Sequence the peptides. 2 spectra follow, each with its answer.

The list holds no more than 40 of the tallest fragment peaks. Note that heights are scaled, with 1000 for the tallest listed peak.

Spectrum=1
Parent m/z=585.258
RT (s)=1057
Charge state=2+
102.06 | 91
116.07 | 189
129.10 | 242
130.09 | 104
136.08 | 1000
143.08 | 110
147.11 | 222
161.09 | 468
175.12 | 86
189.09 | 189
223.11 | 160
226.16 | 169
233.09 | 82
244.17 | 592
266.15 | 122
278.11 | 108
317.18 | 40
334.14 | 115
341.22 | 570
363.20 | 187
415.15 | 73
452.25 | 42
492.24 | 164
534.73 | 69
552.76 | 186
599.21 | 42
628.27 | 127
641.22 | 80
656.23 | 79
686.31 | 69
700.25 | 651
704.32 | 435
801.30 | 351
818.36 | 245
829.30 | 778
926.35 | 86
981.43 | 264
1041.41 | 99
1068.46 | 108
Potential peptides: {"TSYNPDEPPK, carrying a sodium ion in place of a proton (+21.982 Da) at an undetermined site": "90%"}
Explained peaks: 129.10 [y1-H2O]; 130.09 [y1-NH3]; 136.08 [Imm-Y]; 147.11 [y1]; 161.09 [a2]; 189.09 [b2]; 226.16 [y2-H2O]; 244.17 [y2]; 278.11 [int(YN)]; 334.14 [b3-H2O]; 341.22 [y3]; 492.24 [y4]; 534.73 [y9^2]; 686.31 [y6-H2O]; 704.32 [y6]; 801.30 [a7]; 818.36 [y7]; 829.30 [b7]; 926.35 [b8]; 981.43 [y8]; 1068.46 [y9]

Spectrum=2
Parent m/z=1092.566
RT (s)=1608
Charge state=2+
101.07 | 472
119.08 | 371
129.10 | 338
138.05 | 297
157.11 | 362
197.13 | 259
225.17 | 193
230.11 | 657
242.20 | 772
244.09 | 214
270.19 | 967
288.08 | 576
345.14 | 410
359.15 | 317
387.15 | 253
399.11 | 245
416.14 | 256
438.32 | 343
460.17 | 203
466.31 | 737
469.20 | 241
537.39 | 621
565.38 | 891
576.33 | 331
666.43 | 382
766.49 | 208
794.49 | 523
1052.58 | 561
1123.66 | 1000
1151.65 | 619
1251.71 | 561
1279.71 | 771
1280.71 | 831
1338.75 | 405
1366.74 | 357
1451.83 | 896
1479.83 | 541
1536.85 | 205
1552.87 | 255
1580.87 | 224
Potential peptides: {"RIPVVTQGSNVQSLTQDDGVA": "99%"}
Calculated monoisotopic mass: 2183.1182 Da | Termini: one end was not made by the enzyme
Explained peaks: 101.07 [Imm-Q]; 197.13 [int(PV)]; 230.11 [int(TQ)]; 242.20 [a2]; 244.09 [int(QD)]; 270.19 [b2]; 288.08 [int(DDG)]; 345.14 [int(TQD)]; 387.15 [int(DDGV)]; 416.14 [int(QDDG)]; 438.32 [a4]; 460.17 [int(TQDD)]; 466.31 [b4]; 537.39 [a5]; 565.38 [b5]; 576.33 [b11^2]; 666.43 [b6]; 766.49 [a7]; 794.49 [b7]; 1052.58 [b10]; 1123.66 [a11]; 1151.65 [b11]; 1251.71 [a12]; 1279.71 [b12]; 1280.71 [b12 13C]; 1338.75 [a13]; 1366.74 [b13]; 1451.83 [a14]; 1479.83 [b14]; 1552.87 [a15]; 1580.87 [b15]

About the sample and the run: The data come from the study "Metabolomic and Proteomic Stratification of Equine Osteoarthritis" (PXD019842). The sample originates from Equus caballus. Proteolytic enzyme: trypsin. Recorded on Q Exactive.